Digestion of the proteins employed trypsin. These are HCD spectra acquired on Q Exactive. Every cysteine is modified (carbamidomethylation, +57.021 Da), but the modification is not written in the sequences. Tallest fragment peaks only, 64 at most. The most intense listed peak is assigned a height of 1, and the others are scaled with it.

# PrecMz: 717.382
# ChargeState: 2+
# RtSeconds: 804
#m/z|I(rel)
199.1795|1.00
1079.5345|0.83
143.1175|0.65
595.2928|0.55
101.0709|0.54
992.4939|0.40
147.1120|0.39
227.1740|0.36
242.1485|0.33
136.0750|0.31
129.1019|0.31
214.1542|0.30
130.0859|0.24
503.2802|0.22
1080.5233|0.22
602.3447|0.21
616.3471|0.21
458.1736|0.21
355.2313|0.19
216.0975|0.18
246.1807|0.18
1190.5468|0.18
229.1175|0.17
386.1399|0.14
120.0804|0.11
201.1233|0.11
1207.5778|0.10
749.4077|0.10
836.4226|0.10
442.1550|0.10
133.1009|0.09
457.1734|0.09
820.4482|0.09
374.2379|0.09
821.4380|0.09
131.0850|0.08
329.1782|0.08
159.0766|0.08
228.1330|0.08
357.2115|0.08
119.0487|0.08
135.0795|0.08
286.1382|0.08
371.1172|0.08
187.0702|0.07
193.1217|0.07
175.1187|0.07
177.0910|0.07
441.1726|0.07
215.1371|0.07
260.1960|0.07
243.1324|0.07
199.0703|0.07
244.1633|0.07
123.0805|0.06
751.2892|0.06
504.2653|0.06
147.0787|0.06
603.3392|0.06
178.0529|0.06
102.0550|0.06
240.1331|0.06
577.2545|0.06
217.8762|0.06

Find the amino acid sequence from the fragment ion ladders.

For the precursor at m/z 717.382 in charge state 2+, the neutral mass is 1432.749 Da.

For the y series, read from the C-terminus and start from water plus a proton (19.018):
y1 147.1120: +128.0942 = K
y2 246.1807: +99.0687 = V
y3 374.2379: +128.0572 = Q
y4 503.2802: +129.0423 = E
y5 602.3447: +99.0645 = V
y6 749.4077: +147.0630 = F
y7 820.4482: +71.0405 = A
y9 992.4939: +172.0457 = a gap (could be D + G, in either order)
y10 1079.5345: +87.0406 = S
y11 1207.5778: +128.0433 = Q
Difference between MH+ and the last y ion: 226.18 = tentatively L/I + L/I

b-ion ladder, read starting at the N-terminus, from a single proton (1.007):
b2 227.1740: +226.1667 = tentatively L/I + L/I
b3 355.2313: +128.0573 = Q

Putting the steps together: {226.1667}QS{172.0457}AFVEQVK. This is not a full sequence.

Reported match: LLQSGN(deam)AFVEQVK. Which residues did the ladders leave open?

226.1667 = LL (calculated 226.168)
172.0457 = GN(deam) (calculated 172.048)
Whole peptide: calculated 1432.756 Da, measured 1432.749.

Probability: 0.95
Labelled peaks:
- imm. Q, 101.0709
- imm. E, 102.0550
- imm. F, 120.0804
- y(1)-H2O, 129.1019
- y(1)-NH3, 130.0859
- y(1), 147.1120
- int N(deam)A-CO, 159.0766
- int N(deam)A, 187.0702
- a(2), 199.1795
- int VE-CO, 201.1233
- int LQ-CO, 214.1542
- int QS, 216.0975
- b(2), 227.1740
- int QV, 228.1330
- int VE, 229.1175
- int LQ, 242.1485
- y(2), 246.1807
- int LQS, 329.1782
- b(3), 355.2313
- y(3)-NH3, 357.2115
- y(3), 374.2379
- y(4), 503.2802
- y(11)-H2O++, 595.2928
- y(5), 602.3447
- y(6), 749.4077
- y(7), 820.4482
- y(9), 992.4939
- y(10), 1079.5345
- y(11)-NH3, 1190.5468
- y(11), 1207.5778